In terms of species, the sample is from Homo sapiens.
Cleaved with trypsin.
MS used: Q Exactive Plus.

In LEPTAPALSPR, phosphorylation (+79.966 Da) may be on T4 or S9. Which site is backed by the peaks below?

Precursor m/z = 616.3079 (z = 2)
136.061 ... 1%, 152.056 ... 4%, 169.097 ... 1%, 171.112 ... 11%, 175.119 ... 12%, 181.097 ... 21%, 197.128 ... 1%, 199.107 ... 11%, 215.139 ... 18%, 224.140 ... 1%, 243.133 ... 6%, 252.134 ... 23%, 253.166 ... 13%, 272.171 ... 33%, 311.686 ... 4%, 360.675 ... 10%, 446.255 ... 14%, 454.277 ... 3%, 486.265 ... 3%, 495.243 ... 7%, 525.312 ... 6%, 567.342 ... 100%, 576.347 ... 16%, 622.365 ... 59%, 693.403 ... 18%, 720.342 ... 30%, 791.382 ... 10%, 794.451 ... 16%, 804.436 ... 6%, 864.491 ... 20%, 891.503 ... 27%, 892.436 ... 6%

With the modification on S9 there is a fit to y6++ at 360.675, y6+ at 720.342 and y7+ at 791.382; with it on T4 there is not. The peptide is LEPTAPALS[+79.9663]PR; the site is S9.

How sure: almost certain
Assigned peaks: [(622.365, "y6-H3PO4+"), (272.171, "y2+"), (720.342, "y6+"), (891.503, "y9-H3PO4+"), (181.097, "int(PT-H2O)"), (693.403, "y7-H3PO4+"), (215.139, "a2+"), (794.451, "y8-H3PO4+"), (446.255, "y9-H3PO4++"), (175.119, "y1+"), (171.112, "int(PT-CO)"), (199.107, "int(PT)"), (791.382, "y7+"), (360.675, "y6++"), (495.243, "y9++"), (243.133, "b2+"), (525.312, "y5-H3PO4+"), (311.686, "y6-H3PO4++"), (454.277, "y4-H3PO4+"), (169.097, "int(AP)")]